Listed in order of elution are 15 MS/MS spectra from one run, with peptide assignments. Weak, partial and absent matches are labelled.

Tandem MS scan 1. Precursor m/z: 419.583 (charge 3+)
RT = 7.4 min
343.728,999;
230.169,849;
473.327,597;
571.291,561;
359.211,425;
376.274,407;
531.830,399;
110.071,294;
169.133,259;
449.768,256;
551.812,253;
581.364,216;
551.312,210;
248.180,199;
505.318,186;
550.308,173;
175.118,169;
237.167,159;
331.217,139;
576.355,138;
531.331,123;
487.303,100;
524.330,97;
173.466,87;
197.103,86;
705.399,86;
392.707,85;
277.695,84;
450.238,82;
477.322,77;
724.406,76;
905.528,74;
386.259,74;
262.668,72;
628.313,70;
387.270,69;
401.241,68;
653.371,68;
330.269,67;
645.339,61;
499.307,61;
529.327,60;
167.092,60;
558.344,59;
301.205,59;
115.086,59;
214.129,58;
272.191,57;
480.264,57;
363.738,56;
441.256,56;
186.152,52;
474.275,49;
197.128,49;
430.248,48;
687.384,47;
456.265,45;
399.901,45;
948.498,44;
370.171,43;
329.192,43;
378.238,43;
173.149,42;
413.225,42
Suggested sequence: [TMT6plex]-EPN[Deamidated]GRPK[TMT6plex]
ID confidence: almost certain
Monoisotopic mass: 1255.7290 Da
Cleavages seen: 6 of 6
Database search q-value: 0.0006
Residues whose order the peaks leave open: none
Assigned peaks:
* 230.169 = tag ion
* 237.167 = y2++
* 331.217 = a1
* 343.728 = y4++
* 359.211 = b1
* 376.274 = y1
* 392.707 = b5++
* 401.241 = y5++
* 441.256 = y6-NH3++
* 449.768 = y6++
* 456.265 = b2
* 473.327 = y2
* 571.291 = b3
* 628.313 = b4

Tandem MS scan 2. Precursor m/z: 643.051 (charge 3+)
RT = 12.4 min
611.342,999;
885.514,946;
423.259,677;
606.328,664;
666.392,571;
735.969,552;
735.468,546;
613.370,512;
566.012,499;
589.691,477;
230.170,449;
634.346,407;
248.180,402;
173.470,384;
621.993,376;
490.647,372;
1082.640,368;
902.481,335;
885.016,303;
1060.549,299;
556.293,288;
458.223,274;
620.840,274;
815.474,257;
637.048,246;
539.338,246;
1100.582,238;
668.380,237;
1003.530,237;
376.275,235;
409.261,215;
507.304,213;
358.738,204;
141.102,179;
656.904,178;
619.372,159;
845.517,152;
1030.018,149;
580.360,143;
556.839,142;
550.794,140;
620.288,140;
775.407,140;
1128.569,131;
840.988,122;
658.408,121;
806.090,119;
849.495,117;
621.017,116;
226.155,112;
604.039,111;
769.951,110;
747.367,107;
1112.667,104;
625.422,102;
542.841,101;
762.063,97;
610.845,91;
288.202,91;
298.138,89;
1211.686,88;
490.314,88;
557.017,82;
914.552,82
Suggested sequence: [TMT6plex]-K[TMT6plex]EEPAVK[TMT6plex]PEAAA
ID confidence: about even
Assigned peaks:
* 230.170 = tag ion
* 358.738 = b2++
* 423.259 = b3++
* 458.223 = y5
* 507.304 = b5++
* 556.839 = b6++
* 637.048 = p-H2O+++
* 735.468 = b7++
* 735.969 = b7++ isotope
* 815.474 = y6
* 845.517 = b3
* 914.552 = y7
* 1082.640 = y9
* 1112.667 = b6
* 1211.686 = y10

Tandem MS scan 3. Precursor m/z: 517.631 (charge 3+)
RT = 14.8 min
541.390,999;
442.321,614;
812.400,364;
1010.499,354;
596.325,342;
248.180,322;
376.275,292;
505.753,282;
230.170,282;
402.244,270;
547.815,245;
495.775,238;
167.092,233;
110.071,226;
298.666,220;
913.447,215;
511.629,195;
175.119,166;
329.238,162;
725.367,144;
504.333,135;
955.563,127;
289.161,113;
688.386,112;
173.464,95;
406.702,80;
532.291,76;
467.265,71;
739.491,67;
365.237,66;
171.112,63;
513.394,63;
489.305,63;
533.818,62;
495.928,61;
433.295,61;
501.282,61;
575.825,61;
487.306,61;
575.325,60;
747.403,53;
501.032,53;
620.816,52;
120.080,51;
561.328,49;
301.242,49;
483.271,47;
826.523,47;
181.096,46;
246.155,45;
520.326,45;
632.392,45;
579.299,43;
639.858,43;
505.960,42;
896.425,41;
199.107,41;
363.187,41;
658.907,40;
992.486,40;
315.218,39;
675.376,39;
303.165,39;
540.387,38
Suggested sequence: [TMT6plex]-VLVPTSEH[Carbamidomethyl]INR
ID confidence: highly likely
Monoisotopic mass: 1549.8779 Da
Cleavages seen: 10 of 10
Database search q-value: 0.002
Residues whose order the peaks leave open: none
Assigned peaks:
* 110.071 = imm H
* 171.112 = internal PT-CO
* 175.119 = y1
* 181.096 = internal PT-H2O
* 199.107 = internal PT
* 230.170 = tag ion
* 289.161 = y2
* 298.666 = y4++
* 301.242 = a1
* 329.238 = b1
* 363.187 = y5++
* 402.244 = y3
* 406.702 = y6++
* 442.321 = b2
* 505.753 = y8++
* 511.629 = p-H2O+++
* 513.394 = a3
* 541.390 = b3
* 575.325 = b8++
* 575.825 = b8++ isotope
* 579.299 = y4-NH3
* 596.325 = y4
* 725.367 = y5
* 739.491 = b5
* 812.400 = y6
* 826.523 = b6
* 896.425 = y7-NH3
* 913.447 = y7
* 955.563 = b7
* 992.486 = y8-H2O
* 1010.499 = y8

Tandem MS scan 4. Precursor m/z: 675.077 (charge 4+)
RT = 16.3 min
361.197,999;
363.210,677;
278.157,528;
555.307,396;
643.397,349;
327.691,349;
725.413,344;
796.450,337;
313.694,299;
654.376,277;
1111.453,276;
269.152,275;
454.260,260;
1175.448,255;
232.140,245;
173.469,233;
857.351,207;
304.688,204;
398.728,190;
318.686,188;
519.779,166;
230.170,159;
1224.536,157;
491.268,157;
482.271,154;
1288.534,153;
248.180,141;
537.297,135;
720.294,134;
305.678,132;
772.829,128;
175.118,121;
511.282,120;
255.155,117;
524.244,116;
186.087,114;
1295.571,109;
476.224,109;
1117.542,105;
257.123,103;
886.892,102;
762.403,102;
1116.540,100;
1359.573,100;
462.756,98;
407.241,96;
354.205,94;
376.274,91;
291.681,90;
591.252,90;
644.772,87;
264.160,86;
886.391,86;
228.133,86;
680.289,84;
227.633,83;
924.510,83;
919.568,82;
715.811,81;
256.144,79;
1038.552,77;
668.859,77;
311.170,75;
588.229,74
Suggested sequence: [TMT6plex]-SHTVAAQGGINAALGNM[Oxidation]HEDDWR picked at isotope +2
ID confidence: almost certain
Monoisotopic mass: 2694.2772 Da
Cleavages seen: 19 of 22
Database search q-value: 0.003
Residues whose order the peaks leave open: S1-H2, G15-M17
Assigned peaks:
* 175.118 = y1
* 186.087 = internal QG
* 227.633 = b2++
* 228.133 = internal IN
* 230.170 = tag ion
* 257.123 = internal AQG
* 269.152 = b3-H2O++
* 278.157 = b3++
* 318.686 = b4-H2O++
* 327.691 = b4++
* 354.205 = b5-H2O++
* 361.197 = y2
* 363.210 = b5++
* 398.728 = b6++
* 454.260 = b2
* 462.756 = b7++
* 476.224 = y3
* 491.268 = b8++
* 519.779 = b9++
* 537.297 = b3-H2O
* 555.307 = b3
* 588.229 = y9++
* 591.252 = y4
* 644.772 = y10++
* 654.376 = b4
* 668.859 = b12++
* 680.289 = y11++
* 715.811 = y12++
* 720.294 = y5
* 725.413 = b5
* 772.829 = y13++
* 796.450 = b6
* 857.351 = y6
* 886.391 = y16++
* 886.892 = y16++ isotope
* 924.510 = b7
* 1038.552 = b9
* 1111.453 = y9-CH4SO
* 1175.448 = y9
* 1224.536 = y10-CH4SO
* 1288.534 = y10
* 1295.571 = y11-CH4SO
* 1359.573 = y11

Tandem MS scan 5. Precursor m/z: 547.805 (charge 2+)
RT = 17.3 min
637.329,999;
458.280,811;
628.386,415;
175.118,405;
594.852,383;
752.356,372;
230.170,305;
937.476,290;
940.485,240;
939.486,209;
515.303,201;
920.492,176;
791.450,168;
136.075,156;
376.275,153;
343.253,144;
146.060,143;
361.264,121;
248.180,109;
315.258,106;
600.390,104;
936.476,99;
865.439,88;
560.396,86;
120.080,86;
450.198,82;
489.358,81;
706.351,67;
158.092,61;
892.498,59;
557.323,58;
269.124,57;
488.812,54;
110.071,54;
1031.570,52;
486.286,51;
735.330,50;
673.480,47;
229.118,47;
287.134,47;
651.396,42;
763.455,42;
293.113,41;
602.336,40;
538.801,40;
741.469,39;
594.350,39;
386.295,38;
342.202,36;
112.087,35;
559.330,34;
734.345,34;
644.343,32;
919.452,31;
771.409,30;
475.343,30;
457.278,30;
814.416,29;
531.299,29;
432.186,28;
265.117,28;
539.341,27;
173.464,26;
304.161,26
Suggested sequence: [TMT6plex]-LN[Deamidated]GIYER
ID confidence: almost certain
Monoisotopic mass: 1093.5971 Da
Cleavages seen: 6 of 6
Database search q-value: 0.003
Residues whose order the peaks leave open: none
Assigned peaks:
* 112.087 = imm R-NH3
* 136.075 = imm Y
* 158.092 = y1-NH3
* 175.118 = y1
* 230.170 = tag ion
* 265.117 = internal YE-CO
* 287.134 = y2-NH3
* 293.113 = internal YE
* 304.161 = y2
* 315.258 = a1
* 343.253 = b1
* 450.198 = y3-NH3
* 458.280 = b2
* 515.303 = b3
* 538.801 = p-H2O++
* 600.390 = a4
* 628.386 = b4
* 637.329 = y5
* 734.345 = y6-H2O
* 735.330 = y6-NH3
* 752.356 = y6
* 763.455 = a5
* 791.450 = b5
* 892.498 = a6
* 920.492 = b6

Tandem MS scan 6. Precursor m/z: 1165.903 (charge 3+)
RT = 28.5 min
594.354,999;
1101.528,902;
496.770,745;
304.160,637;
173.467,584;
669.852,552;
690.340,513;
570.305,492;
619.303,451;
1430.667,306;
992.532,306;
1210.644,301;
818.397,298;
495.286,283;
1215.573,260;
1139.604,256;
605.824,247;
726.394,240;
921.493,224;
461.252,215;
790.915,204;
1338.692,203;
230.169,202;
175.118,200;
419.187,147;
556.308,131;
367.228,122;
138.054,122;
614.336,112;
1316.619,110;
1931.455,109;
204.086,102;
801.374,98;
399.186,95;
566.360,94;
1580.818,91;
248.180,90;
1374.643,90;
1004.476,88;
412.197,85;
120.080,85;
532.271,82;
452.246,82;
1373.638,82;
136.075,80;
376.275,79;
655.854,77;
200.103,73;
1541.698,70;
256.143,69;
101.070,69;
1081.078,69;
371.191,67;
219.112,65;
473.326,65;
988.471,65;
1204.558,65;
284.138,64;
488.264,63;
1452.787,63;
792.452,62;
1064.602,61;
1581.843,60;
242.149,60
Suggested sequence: [TMT6plex]-HQVPTEAFAQLEIN[Deamidated]EQGGTNPWQASLDER
ID confidence: about even
Next best: [TMT6plex]-HQVPTEAFAQLEINEQGGTNPWQASLDER picked at isotope +1 (less likely); [TMT6plex]-HQVPTEAFAQLEINEQ[Deamidated]GGTNPWQASLDER (less likely)
Assigned peaks for the leading candidate:
* 101.070 = imm Q
* 120.080 = imm F
* 175.118 = y1
* 200.103 = internal AQ
* 219.112 = internal AF
* 230.169 = tag ion
* 242.149 = internal QL
* 256.143 = internal PW-CO
* 284.138 = internal PW
* 304.160 = y2
* 367.228 = b1
* 371.191 = internal QLE
* 399.186 = internal PTEA
* 412.197 = internal PWQ
* 419.187 = y3
* 452.246 = b6-H2O++
* 461.252 = b6++
* 495.286 = b2
* 496.770 = b7++
* 532.271 = y4
* 566.360 = a3
* 570.305 = b8++
* 594.354 = b3
* 605.824 = b9++
* 619.303 = y5
* 669.852 = b10++
* 690.340 = y6
* 726.394 = b11++
* 790.915 = b12++
* 792.452 = b5
* 801.374 = y7-NH3
* 818.397 = y7
* 921.493 = b6
* 992.532 = b7
* 1004.476 = y8
* 1101.528 = y9
* 1139.604 = b8
* 1210.644 = b9
* 1215.573 = y10
* 1316.619 = y11
* 1338.692 = b10
* 1373.638 = y12
* 1374.643 = y12 isotope
* 1430.667 = y13
* 1541.698 = y14-NH3
* 1580.818 = b12

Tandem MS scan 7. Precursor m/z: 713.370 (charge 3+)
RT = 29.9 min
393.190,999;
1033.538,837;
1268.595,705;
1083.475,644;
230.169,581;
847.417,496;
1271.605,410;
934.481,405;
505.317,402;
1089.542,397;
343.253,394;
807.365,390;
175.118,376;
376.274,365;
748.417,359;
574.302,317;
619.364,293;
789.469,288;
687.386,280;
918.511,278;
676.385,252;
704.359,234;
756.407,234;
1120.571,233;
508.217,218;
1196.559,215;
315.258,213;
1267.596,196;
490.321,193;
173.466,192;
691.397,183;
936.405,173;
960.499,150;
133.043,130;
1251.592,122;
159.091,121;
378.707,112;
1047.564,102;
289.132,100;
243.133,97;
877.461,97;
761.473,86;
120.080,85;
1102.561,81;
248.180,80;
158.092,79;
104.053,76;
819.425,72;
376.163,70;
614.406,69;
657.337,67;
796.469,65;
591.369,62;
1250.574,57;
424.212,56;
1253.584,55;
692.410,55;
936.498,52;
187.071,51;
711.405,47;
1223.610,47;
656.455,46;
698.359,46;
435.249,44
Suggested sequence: [TMT6plex]-TAGDLC[Carbamidomethyl]LEIGEGWEK[TMT6plex] picked at isotope +2
ID confidence: highly likely
Monoisotopic mass: 2135.0975 Da
Cleavages seen: 11 of 14
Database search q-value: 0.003
Residues whose order the peaks leave open: T1-D4
Assigned peaks:
* 133.043 = imm C(cam)
* 159.091 = imm W
* 230.169 = tag ion
* 376.274 = y1
* 505.317 = y2
* 574.302 = b4
* 687.386 = b5
* 691.397 = y3
* 748.417 = y4
* 819.425 = a6
* 847.417 = b6
* 877.461 = y5
* 934.481 = y6
* 960.499 = b7
* 1047.564 = y7
* 1089.542 = b8

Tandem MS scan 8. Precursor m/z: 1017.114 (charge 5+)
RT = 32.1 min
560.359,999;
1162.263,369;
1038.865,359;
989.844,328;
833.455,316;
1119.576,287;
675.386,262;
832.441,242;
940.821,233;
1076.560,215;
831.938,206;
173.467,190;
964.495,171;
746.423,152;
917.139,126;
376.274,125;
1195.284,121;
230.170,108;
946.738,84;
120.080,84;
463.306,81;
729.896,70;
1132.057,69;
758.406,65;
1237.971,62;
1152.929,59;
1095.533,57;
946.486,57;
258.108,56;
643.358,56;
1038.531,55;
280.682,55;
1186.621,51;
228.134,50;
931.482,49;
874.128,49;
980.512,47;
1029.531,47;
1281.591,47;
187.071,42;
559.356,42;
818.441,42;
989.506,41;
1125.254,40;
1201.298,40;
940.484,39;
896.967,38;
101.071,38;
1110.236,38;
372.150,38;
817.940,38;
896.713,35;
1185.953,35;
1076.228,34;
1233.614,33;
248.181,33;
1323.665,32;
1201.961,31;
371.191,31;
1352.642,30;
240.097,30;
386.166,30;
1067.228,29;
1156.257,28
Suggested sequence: [TMT6plex]-QAVDEAK[TMT6plex]EEGFPTSAEDK[TMT6plex]EAFFLEQVQAGEM[Oxidation]MSADPSK[TMT6plex] picked at isotope +2
ID confidence: highly likely
Next best: [TMT6plex]-QAVDEAK[TMT6plex]EEGFPTSAEDK[TMT6plex]EAFFLEQVQAGEMM[Oxidation]SADPSK[TMT6plex] picked at isotope +2 (less likely)
Monoisotopic mass: 5078.5188 Da
Cleavages seen: 23 of 37
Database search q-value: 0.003
Residues whose order the peaks leave open: Q1-D4, E5-E9, P12-D17, A28-E30
Assigned peaks for the leading candidate:
* 101.071 = imm Q
* 120.080 = imm F
* 187.071 = internal EG
* 228.134 = internal QV
* 230.170 = tag ion
* 240.097 = internal EQ-H2O
* 258.108 = internal EQ
* 280.682 = y3++
* 371.191 = internal LEQ
* 376.274 = y1
* 386.166 = internal QAGE
* 463.306 = y2
* 560.359 = y3
* 643.358 = b4
* 675.386 = y4
* 729.896 = b9++
* 746.423 = y5
* 758.406 = b10++
* 831.938 = b11++
* 832.441 = b11++ isotope
* 833.455 = y6
* 874.128 = b18+++
* 917.139 = b19+++
* 940.821 = b20+++
* 946.486 = y7-H2O
* 964.495 = y7
* 989.844 = b21+++
* 1038.865 = b22+++
* 1076.560 = b23+++
* 1119.576 = b24+++
* 1132.057 = b17++
* 1162.263 = b25+++
* 1195.284 = b26+++
* 1237.971 = b27+++
* 1323.665 = b30+++

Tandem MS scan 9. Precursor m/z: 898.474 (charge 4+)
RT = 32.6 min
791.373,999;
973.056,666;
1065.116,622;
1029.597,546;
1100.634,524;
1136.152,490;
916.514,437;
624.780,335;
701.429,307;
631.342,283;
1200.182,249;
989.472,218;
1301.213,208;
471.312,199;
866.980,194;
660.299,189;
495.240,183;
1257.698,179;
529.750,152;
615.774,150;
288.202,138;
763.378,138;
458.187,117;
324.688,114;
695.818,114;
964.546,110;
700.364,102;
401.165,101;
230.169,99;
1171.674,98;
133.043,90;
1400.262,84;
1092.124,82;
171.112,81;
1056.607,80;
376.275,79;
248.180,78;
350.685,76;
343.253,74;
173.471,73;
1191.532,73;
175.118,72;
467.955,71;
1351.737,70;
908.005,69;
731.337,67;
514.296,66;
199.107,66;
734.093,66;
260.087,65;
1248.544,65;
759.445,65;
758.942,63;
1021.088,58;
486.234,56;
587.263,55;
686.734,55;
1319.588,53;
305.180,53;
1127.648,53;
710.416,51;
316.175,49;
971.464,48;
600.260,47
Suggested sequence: [TMT6plex]-LQC[Carbamidomethyl]C[Carbamidomethyl]PTSDGAAAAIIVSEDFLNK[TMT6plex]RPELR picked at isotope +1
ID confidence: almost certain
Monoisotopic mass: 3588.8798 Da
Cleavages seen: 21 of 27
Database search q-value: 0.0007
Residues whose order the peaks leave open: S17-E18, F20-R24, P25-E26
Assigned peaks:
* 133.043 = imm C(cam)
* 171.112 = internal PT-CO
* 175.118 = y1
* 199.107 = internal PT
* 230.169 = tag ion
* 260.087 = internal SDG
* 288.202 = y2
* 343.253 = b1
* 401.165 = internal PTSD
* 458.187 = internal PTSDG
* 467.955 = y9+++
* 471.312 = b2
* 514.296 = y4
* 631.342 = b3
* 686.734 = y15+++
* 701.429 = y9++
* 710.416 = y16+++
* 734.093 = y17+++
* 758.942 = y10++
* 759.445 = y10++ isotope
* 763.378 = a4
* 791.373 = b4
* 866.980 = y12++
* 908.005 = y13-NH3++
* 916.514 = y13++
* 964.546 = y14-NH3++
* 971.464 = b6-H2O
* 973.056 = y14++
* 989.472 = b6
* 1021.088 = y15-NH3++
* 1029.597 = y15++
* 1056.607 = y16-NH3++
* 1065.116 = y16++
* 1092.124 = y17-NH3++
* 1100.634 = y17++
* 1127.648 = y18-NH3++
* 1136.152 = y18++
* 1171.674 = y19++
* 1191.532 = b8
* 1200.182 = y20++
* 1248.544 = b9
* 1257.698 = y21++
* 1301.213 = y22++
* 1319.588 = b10
* 1351.737 = y23++
* 1400.262 = y24++

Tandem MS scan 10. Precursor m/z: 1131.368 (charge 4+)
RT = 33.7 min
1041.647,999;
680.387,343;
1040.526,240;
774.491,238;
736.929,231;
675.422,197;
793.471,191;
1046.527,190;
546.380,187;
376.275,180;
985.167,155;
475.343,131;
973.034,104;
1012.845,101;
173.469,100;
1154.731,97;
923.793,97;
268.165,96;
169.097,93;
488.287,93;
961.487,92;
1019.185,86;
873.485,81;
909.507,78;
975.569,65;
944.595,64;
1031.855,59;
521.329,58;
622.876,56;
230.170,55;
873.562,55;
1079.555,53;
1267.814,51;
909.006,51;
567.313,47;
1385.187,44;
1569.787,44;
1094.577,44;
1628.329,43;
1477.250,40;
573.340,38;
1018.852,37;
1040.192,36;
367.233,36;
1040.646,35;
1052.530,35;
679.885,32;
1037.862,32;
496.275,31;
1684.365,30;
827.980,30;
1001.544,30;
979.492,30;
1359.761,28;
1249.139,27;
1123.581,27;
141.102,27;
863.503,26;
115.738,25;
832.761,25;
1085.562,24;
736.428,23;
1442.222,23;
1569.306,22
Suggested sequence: [TMT6plex]-K[TMT6plex]C[Carbamidomethyl]LDLGVDIIC[Carbamidomethyl]AQGGEGGGHTGDIATTVLIPAVVEAVK[TMT6plex] picked at isotope +1
ID confidence: almost certain
Monoisotopic mass: 4520.4591 Da
Cleavages seen: 27 of 37
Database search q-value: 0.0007
Residues whose order the peaks leave open: K1-D4, L5-G6, G15-E16, G17-H20, T21-D23
Assigned peaks:
* 141.102 = internal PA-CO
* 169.097 = internal PA
* 230.170 = tag ion
* 268.165 = internal PAV
* 367.233 = internal PAVV
* 376.275 = y1
* 475.343 = y2
* 488.287 = b4++
* 496.275 = internal PAVVE
* 521.329 = y8++
* 546.380 = y3
* 567.313 = internal PAVVEA
* 573.340 = b6++
* 622.876 = b7++
* 675.422 = y4
* 680.387 = b8++
* 736.929 = b9++
* 774.491 = y5
* 793.471 = b10++
* 832.761 = b20+++
* 873.485 = b11++
* 873.562 = y6
* 909.006 = b12++
* 909.507 = b12++ isotope
* 923.793 = b23+++
* 944.595 = y7
* 961.487 = b24+++
* 973.034 = b13++
* 975.569 = b4
* 985.167 = b25+++
* 1001.544 = b14++
* 1018.852 = b26+++
* 1019.185 = b26+++ isotope
* 1041.647 = y8
* 1052.530 = b27+++
* 1085.562 = b28+++
* 1094.577 = b16++
* 1154.731 = y9
* 1267.814 = y10
* 1359.761 = b8
* 1385.187 = b23++
* 1477.250 = b25++
* 1569.787 = b27-NH3++
* 1684.365 = b29++

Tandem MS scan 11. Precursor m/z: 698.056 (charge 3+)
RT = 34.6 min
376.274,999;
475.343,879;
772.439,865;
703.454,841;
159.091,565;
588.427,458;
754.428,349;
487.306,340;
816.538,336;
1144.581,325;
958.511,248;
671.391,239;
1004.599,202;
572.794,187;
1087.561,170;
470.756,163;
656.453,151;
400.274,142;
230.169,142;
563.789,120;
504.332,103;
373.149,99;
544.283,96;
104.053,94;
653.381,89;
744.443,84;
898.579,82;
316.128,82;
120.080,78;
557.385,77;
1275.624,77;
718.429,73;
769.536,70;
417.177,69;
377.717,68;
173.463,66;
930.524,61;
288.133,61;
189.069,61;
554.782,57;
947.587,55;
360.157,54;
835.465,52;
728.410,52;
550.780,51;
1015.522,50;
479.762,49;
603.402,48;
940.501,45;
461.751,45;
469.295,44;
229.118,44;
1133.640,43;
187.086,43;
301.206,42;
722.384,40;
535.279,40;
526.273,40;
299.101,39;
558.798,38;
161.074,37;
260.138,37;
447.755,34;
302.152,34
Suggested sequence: [TMT6plex]-AVSPSTWEGMLDLVK[TMT6plex] picked at isotope +1
ID confidence: almost certain
Monoisotopic mass: 2090.1488 Da
Cleavages seen: 13 of 14
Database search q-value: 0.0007
Residues whose order the peaks leave open: P4-S5
Assigned peaks:
* 104.053 = imm M
* 159.091 = imm W
* 161.074 = internal GM-CO
* 189.069 = internal GM
* 229.118 = internal LD
* 230.169 = tag ion
* 260.138 = internal TW-CO
* 288.133 = internal TW
* 301.206 = b1
* 302.152 = internal GML
* 316.128 = internal WE
* 360.157 = internal MLD
* 373.149 = internal WEG
* 376.274 = y1
* 400.274 = b2
* 417.177 = internal TWE
* 469.295 = b3-H2O
* 475.343 = y2
* 487.306 = b3
* 588.427 = y3
* 653.381 = b5-H2O
* 671.391 = b5
* 703.454 = y4
* 744.443 = a6
* 754.428 = b6-H2O
* 772.439 = b6
* 816.538 = y5
* 930.524 = a7
* 940.501 = b7-H2O
* 958.511 = b7
* 1004.599 = y7
* 1087.561 = b8
* 1133.640 = y8
* 1144.581 = b9
* 1275.624 = b10

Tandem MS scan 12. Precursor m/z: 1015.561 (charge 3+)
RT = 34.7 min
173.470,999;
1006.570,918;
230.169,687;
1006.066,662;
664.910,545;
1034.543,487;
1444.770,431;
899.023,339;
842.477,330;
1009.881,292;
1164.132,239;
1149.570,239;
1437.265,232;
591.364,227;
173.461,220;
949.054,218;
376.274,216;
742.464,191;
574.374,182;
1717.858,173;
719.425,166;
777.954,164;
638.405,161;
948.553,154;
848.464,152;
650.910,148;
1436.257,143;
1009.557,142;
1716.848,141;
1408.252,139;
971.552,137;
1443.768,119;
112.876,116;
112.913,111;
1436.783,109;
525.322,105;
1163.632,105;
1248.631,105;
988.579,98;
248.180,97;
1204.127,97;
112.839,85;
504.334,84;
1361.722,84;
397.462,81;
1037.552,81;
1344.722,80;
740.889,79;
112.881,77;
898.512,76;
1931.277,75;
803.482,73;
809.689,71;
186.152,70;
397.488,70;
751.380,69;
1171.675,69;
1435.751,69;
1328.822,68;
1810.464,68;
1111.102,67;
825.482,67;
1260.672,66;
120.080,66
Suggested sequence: [TMT6plex]-E[Dehydrated]IALWFK[TMT6plex]PEELVDWEQSQK[TMT6plex]
ID confidence: highly likely
Monoisotopic mass: 3043.6627 Da
Cleavages seen: 15 of 18
Residues whose order the peaks leave open: E1-A3, P8-E9
Assigned peaks:
* 120.080 = imm F
* 230.169 = tag ion
* 376.274 = y1
* 504.334 = y2
* 525.322 = b3
* 591.364 = y3
* 638.405 = b4
* 664.910 = b7++
* 719.425 = y4
* 777.954 = b9++
* 842.477 = b10++
* 848.464 = y5
* 899.023 = b11++
* 948.553 = b12++
* 949.054 = b12++ isotope
* 971.552 = b6
* 1006.066 = b13++
* 1006.570 = b13++ isotope
* 1009.557 = p-H2O+++
* 1009.881 = p-NH3+++
* 1034.543 = y6
* 1037.552 = y13++
* 1111.102 = y14++
* 1149.570 = y7
* 1163.632 = b15++
* 1164.132 = b15++ isotope
* 1204.127 = y15++
* 1248.631 = y8
* 1260.672 = y16++
* 1328.822 = b7
* 1361.722 = y9
* 1716.848 = y12
* 1717.858 = y12 isotope

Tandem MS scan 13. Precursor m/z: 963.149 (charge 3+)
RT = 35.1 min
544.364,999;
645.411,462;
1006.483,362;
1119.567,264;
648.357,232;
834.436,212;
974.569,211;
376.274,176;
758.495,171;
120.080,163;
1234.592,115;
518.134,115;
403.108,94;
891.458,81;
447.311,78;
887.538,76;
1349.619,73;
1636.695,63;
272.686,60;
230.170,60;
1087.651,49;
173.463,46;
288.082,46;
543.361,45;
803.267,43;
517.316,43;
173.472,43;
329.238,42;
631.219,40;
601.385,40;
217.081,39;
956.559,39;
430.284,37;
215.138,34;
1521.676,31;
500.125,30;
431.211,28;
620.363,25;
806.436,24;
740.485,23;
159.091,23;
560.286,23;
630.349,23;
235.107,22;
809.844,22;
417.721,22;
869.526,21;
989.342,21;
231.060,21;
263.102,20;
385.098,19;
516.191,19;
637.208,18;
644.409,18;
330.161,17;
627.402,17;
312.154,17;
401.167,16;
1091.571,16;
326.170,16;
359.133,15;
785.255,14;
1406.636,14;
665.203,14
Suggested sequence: [TMT6plex]-VTSMW[Oxidation]GDIDDGDDFLSELTPAK[TMT6plex] picked at isotope +1
ID confidence: highly likely
Monoisotopic mass: 2885.4047 Da
Cleavages seen: 12 of 21
Residues whose order the peaks leave open: W5-F14
Assigned peaks:
* 120.080 = imm F
* 159.091 = imm W
* 215.138 = internal LT
* 217.081 = internal SE
* 230.170 = tag ion
* 231.060 = internal DD
* 235.107 = internal DF-CO
* 263.102 = internal DF
* 272.686 = y3++
* 288.082 = internal DDG
* 329.238 = b1
* 376.274 = y1
* 401.167 = internal GDID
* 403.108 = internal DDGD
* 430.284 = b2
* 431.211 = internal SELT
* 447.311 = y2
* 517.316 = b3
* 544.364 = y3
* 620.363 = a4
* 627.402 = y4-H2O
* 630.349 = b4-H2O
* 645.411 = y4
* 648.357 = b4
* 740.485 = y5-H2O
* 758.495 = y5
* 869.526 = y6-H2O
* 887.538 = y6
* 956.559 = y7-H2O
* 974.569 = y7
* 1087.651 = y8

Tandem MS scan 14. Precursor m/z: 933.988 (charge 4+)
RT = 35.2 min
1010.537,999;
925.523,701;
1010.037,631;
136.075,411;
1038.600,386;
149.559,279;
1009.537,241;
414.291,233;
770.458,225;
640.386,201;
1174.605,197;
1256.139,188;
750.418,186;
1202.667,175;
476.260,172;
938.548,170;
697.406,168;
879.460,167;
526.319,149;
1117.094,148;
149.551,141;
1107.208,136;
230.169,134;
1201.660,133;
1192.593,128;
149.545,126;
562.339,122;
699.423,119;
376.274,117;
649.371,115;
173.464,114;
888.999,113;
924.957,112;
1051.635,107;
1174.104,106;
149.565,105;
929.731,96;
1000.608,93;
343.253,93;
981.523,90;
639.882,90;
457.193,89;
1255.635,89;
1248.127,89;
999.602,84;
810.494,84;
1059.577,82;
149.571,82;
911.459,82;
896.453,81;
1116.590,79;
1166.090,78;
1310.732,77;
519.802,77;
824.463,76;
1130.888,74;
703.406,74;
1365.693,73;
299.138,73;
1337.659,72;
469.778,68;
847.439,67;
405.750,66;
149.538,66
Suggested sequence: [TMT6plex]-ALGLDAPAIQVLLDEQTPDAEFSN[Deamidated]LETSGEK[TMT6plex] picked at isotope +2
ID confidence: about even
Next best: [TMT6plex]-ALGLDAPAIQVLLDEQ[Deamidated]TPDAEFSNLETSGEK[TMT6plex] picked at isotope +2 (less likely); [TMT6plex]-ALGLDAPAIQVLLDEQTPDAEFSNLETSGEK[TMT6plex] picked at isotope +3 (less likely)
Assigned peaks for the leading candidate:
* 230.169 = tag ion
* 376.274 = y1
* 414.291 = b2
* 562.339 = y3
* 649.371 = y4
* 699.423 = b5
* 750.418 = y5
* 770.458 = b6
* 879.460 = y6
* 938.548 = b8
* 1051.635 = b9

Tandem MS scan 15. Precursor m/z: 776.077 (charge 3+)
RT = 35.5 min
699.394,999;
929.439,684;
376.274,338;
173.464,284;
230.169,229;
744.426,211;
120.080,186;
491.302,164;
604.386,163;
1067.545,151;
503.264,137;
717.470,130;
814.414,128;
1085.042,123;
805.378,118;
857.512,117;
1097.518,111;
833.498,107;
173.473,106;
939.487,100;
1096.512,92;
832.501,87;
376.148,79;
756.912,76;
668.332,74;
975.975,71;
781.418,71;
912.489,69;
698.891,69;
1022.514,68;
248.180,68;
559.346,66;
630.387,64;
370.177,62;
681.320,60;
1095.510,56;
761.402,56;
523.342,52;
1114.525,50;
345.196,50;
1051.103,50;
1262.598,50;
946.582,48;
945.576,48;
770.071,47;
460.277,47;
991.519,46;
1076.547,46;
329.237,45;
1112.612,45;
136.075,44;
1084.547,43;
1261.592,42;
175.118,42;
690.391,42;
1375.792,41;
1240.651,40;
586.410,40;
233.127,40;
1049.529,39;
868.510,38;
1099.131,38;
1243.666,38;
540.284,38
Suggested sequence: no peptide assigned

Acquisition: The sample material stems from Thermochaetoides thermophila. Conditions of this sample: strain: CGMCC 3.17990; material: mycelium; medium: CCM medium; time: 3 days growth; temperature: 30, 50 and 55 °C mixed in one TMT set; fraction: 11. The peptides come from proteins digested with trypsin. Instrument and fragmentation method: Q Exactive Plus, HCD.